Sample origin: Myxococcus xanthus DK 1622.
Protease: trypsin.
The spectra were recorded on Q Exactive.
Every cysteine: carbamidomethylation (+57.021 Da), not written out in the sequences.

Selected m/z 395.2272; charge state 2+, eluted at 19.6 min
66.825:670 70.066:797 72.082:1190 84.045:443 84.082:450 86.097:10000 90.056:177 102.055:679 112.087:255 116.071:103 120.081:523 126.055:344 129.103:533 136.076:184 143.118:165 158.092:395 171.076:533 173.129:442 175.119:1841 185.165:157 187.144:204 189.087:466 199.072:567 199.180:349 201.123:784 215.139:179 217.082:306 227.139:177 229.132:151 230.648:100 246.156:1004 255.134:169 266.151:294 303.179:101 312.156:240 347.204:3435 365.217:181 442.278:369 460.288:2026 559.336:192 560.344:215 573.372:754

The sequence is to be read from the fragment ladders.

The precursor m/z of 395.2272 at charge 2+ translates to a neutral mass of 788.440 Da.

The y series is read from the C-terminus and starts from water plus a proton (19.018):
y1 175.119: +156.101 = R
y2 246.156: +71.037 = A
y3 347.204: +101.048 = T
y4 460.288: +113.084 = L/I
y5 573.372: +113.084 = L/I
Between the last y ion and the whole peptide (MH+): 216.08 = a gap that could be D + T, or E + S

These steps get as far as [216.08 Da]LLTAR, leaving the gaps open. Each L may be isoleucine.

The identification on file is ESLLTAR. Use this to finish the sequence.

ES accounts for the 216.08 gap (calc. 216.075).
Total: 788.439 Da calculated, 788.440 Da from the precursor.

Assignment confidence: confident
Matched peaks:
| m/z | ion |
|---|---|
| 84.045 | imm(E-H2O) |
| 86.097 | imm(L/I) |
| 102.055 | a1+ |
| 112.087 | imm(R-NH3) |
| 158.092 | y1-NH3+ |
| 173.129 | int. SL-CO |
| 175.119 | y1+ |
| 187.144 | int. LT-CO |
| 189.087 | a2+ |
| 199.072 | b2-H2O+ |
| 201.123 | int. SL |
| 215.139 | int. LT |
| 217.082 | b2+ |
| 229.132 | y2-NH3+ |
| 230.648 | y4++ |
| 246.156 | y2+ |
| 312.156 | b3-H2O+ |
| 347.204 | y3+ |
| 442.278 | y4-H2O+ |
| 460.288 | y4+ |
| 573.372 | y5+ |